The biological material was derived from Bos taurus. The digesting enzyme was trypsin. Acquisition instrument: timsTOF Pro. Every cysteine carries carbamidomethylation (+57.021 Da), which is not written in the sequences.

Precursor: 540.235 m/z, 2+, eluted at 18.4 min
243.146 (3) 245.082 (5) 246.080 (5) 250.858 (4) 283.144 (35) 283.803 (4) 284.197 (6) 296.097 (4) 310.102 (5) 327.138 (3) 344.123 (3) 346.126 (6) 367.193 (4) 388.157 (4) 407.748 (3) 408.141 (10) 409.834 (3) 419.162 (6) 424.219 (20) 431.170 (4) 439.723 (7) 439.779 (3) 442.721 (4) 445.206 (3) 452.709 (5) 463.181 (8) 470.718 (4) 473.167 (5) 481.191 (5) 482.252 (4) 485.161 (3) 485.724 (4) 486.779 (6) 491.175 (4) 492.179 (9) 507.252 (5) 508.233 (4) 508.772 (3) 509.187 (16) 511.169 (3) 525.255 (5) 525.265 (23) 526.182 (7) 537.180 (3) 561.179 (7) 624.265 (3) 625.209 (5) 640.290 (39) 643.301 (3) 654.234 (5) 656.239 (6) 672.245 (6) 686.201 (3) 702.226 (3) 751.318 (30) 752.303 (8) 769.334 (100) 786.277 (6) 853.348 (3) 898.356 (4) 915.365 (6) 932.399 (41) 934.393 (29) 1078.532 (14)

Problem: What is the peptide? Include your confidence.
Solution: {"FYEDTYNK": "99%"}

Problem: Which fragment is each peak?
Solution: 769.334 = y6, 932.399 = y7, 640.290 = y5, 283.144 = a2, 751.318 = y6-H2O, 525.265 = y4, 424.219 = y3, 509.187 = internal YEDT, 408.141 = internal YED, 752.303 = y6-NH3, 346.126 = internal EDT, 507.252 = y4-H2O, 508.233 = y4-NH3, 243.146 = y2-H2O

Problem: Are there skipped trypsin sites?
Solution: No.

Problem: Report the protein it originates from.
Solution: CD9 antigen (CD9, P30932), residues 122 to 129.

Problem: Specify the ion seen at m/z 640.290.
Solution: The peak at m/z 640.290 is the ion y5, which here means the last 5 residues (DTYNK), charge 1+.